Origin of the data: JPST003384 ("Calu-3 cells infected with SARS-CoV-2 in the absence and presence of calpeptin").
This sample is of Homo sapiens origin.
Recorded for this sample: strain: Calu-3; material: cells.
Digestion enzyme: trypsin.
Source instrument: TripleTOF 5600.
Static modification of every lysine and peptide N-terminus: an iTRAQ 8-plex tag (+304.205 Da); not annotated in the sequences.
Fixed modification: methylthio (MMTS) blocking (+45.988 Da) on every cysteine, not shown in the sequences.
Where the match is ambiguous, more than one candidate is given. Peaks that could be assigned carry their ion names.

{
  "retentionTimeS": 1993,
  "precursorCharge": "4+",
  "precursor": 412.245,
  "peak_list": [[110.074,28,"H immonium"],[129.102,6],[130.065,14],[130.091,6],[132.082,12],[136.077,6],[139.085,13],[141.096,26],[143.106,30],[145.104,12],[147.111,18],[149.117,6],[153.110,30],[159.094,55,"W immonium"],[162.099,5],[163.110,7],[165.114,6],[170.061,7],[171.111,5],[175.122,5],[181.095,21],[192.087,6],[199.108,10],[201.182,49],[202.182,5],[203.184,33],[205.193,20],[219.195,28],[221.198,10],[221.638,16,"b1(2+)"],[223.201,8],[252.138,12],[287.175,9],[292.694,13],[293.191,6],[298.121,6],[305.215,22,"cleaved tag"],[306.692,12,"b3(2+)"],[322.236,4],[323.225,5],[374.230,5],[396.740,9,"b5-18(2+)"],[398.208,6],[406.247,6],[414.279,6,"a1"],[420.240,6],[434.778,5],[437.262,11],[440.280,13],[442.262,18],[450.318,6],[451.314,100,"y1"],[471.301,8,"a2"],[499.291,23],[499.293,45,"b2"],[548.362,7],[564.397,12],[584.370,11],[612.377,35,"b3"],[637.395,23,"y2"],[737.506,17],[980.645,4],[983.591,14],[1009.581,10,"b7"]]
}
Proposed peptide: HGIPTAQWK
Chance of being right: 95%
Backbone bonds with an ion: 5 of 8 | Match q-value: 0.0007 | Precursor neutral mass: 1644.951 Da | Order not shown by the fragments: P4-Q7